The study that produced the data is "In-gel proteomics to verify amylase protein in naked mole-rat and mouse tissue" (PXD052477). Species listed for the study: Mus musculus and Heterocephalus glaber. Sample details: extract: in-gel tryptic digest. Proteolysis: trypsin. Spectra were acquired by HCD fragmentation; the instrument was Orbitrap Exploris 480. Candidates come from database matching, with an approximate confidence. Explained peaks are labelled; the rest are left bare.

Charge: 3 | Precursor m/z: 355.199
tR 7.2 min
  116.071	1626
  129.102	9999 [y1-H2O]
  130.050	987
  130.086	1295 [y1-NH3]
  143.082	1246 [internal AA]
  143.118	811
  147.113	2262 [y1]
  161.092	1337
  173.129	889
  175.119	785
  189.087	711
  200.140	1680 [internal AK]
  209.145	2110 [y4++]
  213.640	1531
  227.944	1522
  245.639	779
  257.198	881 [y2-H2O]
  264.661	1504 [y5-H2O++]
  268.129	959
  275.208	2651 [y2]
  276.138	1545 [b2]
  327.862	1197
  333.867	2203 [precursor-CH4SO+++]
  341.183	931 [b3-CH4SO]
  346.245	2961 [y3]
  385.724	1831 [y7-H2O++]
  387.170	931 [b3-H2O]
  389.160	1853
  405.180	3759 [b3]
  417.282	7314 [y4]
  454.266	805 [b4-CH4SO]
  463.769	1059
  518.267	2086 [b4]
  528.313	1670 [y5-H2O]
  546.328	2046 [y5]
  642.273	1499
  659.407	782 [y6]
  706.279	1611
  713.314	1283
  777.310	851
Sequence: M[+15.9949]KELEAAKK
Conf.: almost certain, 99%
Modified residues: oxidation on M1 | Chemical formula: C45H82N12O15S | Backbone bonds with an ion: 7 of 8 | Observed mass: 1062.575 Da | Order not fixed by the main ion series: M1-K2